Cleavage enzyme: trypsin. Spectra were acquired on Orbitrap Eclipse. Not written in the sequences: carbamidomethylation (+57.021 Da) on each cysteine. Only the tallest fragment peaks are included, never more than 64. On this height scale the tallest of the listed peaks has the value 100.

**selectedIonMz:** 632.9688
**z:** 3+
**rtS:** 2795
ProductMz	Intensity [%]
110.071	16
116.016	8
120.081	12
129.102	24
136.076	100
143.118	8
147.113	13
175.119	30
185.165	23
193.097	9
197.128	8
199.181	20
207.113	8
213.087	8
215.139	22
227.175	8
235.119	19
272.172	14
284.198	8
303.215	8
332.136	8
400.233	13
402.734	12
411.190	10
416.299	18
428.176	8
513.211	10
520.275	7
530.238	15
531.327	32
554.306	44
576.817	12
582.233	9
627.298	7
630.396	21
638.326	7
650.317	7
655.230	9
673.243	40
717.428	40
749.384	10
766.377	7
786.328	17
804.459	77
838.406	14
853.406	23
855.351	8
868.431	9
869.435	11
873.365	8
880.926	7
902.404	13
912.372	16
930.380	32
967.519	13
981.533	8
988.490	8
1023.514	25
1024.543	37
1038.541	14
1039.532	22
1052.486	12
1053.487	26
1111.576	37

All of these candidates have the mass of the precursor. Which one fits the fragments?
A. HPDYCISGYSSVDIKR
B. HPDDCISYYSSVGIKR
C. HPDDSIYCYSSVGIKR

Candidate A: HPDYCISGYSSVDIKR.

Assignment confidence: 0.99
Peaks accounted for: 175.119 y1 +R, 303.215 y2 +K, 416.299 y3 +I, 531.327 y4 +D, 630.396 y5 +V, 717.428 y6 +S, 804.459 y7 +S, 402.734 y7^2, 967.519 y8 +Y, 1024.543 y9 +G, 1111.576 y10 +S, 235.119 b2 +HP, 513.211 b4 +DY, 673.243 b5 +C, 786.328 b6 +I, 873.365 b7 +S, 930.380 b8 +G, 332.136 b3-18, 655.230 b5-18, 855.351 b7-18, 428.176 b7-18^2, 912.372 b8-18, 627.298 prec-17^3, 213.087 internal PD, 110.071 immonium H, 136.076 immonium Y